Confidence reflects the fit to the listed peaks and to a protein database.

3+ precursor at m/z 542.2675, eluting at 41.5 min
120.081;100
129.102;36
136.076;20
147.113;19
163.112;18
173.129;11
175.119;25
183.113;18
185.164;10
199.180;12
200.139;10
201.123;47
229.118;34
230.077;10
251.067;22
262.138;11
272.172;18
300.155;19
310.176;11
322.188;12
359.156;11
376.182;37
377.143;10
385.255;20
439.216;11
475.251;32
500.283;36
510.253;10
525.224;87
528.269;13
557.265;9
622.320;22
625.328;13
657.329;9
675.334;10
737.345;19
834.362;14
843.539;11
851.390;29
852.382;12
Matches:
  EVVEAFVNDFVNDK, 0.99
Mods: none; Chemical formula: C73H109N17O25; Monoisotopic mass: 1623.7781 Da; Backbone bonds with an ion: 10 of 13; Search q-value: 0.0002; Neutral mass: 1623.781 Da; Residues the ladder does not order: E1-V2, V3-A5
Assignments: 120.081 imm F, 129.102 y1-H2O, 147.113 y1, 201.123 a2, 229.118 b2, 230.077 internal-ND, 262.138 y2, 300.155 internal-VEA, 310.176 b3-H2O, 359.156 y3-NH3, 376.182 y3, 377.143 internal-NDF, 439.216 b4-H2O, 475.251 y4, 510.253 b5-H2O, 528.269 b5, 622.320 y5, 657.329 b6-H2O, 675.334 b6, 737.345 y6, 834.362 y7-NH3, 851.390 y7

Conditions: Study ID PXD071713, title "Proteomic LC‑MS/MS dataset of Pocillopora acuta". The specimen is from Pocillopora acuta. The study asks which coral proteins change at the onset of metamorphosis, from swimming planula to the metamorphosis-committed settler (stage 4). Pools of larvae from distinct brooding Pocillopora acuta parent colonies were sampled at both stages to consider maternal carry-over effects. Conditions of this sample: material: whole larvae (pool of 10); time: stage 4 settler. Proteins were subjected to digestion with trypsin. The instrument in this experiment was Q Exactive HF; ions were fragmented by HCD.